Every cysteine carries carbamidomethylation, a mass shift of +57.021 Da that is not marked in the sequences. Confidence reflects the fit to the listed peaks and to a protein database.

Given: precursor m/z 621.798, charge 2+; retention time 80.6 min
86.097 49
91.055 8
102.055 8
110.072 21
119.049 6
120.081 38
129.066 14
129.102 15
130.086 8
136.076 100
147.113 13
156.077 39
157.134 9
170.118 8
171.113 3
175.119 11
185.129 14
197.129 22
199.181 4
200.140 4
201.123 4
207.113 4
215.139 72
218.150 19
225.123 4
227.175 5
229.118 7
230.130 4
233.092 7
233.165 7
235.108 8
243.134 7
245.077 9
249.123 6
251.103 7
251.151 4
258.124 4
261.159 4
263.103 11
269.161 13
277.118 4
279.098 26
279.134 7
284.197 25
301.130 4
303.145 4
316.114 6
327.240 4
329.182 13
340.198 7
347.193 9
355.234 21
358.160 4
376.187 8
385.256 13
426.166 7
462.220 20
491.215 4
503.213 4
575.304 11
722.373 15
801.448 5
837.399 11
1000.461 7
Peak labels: y1 147.113 | y2 218.150 | y3 347.193 | y4 462.220 | y5 575.304 | y6 722.373 | y7 837.399 | y8 1000.461 | b2 243.134 | y1-H2O 129.102 | y1-NH3 130.086 | y2-H2O 200.140 | y2-NH3 201.123 | y3-H2O 329.182 | b2-H2O 225.123 | b4-H2O 503.213 | a1 102.055 | a2 215.139 | internal ID 229.118 | internal FI-CO 233.165 | internal DF-CO 235.108 | internal DE 245.077 | internal YD-CO 251.103 | internal FI 261.159 | internal DF 263.103 | internal YD 279.098 | internal DEA 316.114 | internal IDE 358.160 | internal DFI 376.187 | internal YDF 426.166 | internal DFID 491.215 | immonium L/I 86.097 | immonium F 120.081 | immonium Y 136.076
Proposed sequence: EIYDFIDEAK
Confidence: near certain, 99%
Mods: none; Theoretical neutral mass: 1241.5816 Da; Bond coverage: 8 of 9; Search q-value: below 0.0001; Neutral mass: 1241.581 Da

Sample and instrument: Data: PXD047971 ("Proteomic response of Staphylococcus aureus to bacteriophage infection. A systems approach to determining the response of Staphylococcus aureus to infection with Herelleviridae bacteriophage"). Sampled organism(s): Staphylococcus aureus. The sample: strain: SA191REV (sequence type 239); material: cells; medium: LB. Peptides were generated by digestion with trypsin. The peptides were measured on Q Exactive HF.